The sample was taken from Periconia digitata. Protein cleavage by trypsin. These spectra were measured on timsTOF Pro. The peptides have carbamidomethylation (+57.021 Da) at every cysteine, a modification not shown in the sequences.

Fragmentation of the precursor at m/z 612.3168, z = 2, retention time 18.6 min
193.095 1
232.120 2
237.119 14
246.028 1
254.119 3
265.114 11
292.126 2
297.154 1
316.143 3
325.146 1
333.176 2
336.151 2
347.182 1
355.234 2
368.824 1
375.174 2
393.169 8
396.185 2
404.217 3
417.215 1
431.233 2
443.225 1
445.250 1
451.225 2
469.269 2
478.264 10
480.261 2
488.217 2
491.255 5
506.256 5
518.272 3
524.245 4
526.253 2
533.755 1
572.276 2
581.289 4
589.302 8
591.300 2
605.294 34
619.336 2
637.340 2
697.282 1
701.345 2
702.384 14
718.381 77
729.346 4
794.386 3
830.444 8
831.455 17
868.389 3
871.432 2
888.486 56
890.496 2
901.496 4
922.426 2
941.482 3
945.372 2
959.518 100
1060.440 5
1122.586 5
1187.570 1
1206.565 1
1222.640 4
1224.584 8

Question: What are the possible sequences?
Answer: {"TYAGIINSTAGR": "99%"}

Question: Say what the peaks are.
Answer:
mz,ion
959.518,y10
718.381,y7
888.486,y9
605.294,y6
831.455,y8
237.119,a2
265.114,b2
478.264,a5
393.169,b4
506.256,b5
1122.586,y11
491.255,y5
404.217,y4
336.151,b3
701.345,y7-NH3
292.126,YAG internal
480.261,y10++
619.336,b6

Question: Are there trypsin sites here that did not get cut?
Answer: No.